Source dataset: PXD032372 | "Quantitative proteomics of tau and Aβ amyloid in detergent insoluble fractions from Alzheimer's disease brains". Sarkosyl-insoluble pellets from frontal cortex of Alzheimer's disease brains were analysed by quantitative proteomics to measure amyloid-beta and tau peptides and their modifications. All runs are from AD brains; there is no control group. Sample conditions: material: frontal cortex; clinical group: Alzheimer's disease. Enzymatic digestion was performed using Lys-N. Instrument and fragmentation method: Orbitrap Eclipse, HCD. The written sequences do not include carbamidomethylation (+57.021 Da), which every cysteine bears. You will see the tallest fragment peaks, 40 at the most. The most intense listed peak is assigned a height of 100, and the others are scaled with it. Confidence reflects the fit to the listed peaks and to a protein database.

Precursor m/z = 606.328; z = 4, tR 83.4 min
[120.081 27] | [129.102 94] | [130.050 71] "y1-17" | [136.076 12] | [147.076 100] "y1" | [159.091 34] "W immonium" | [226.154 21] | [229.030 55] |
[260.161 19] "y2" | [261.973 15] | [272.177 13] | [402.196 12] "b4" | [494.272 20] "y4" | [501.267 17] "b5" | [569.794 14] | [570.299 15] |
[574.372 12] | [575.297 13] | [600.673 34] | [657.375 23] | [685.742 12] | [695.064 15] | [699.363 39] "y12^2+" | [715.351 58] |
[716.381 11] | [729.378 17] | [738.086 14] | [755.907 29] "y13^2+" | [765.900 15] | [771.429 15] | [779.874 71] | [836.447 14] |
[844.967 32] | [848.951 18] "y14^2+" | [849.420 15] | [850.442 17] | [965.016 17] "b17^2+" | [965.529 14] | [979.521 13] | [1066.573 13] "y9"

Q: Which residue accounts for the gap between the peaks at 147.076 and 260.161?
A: Gap: 113.085 | Match: leucine or isoleucine (L/I) | Residue mass: 113.084

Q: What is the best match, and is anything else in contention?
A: KGTDVPKWISIMTERSVPHLQ - 0.99

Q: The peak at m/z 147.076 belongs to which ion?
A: The ion y1 accounts for m/z 147.076: the last residue (Q), charge 1+.

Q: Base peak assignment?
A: The signal at m/z 147.076 is annotated y1: the last residue (Q), charge 1+.

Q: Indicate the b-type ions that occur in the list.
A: b4, b5 and b17.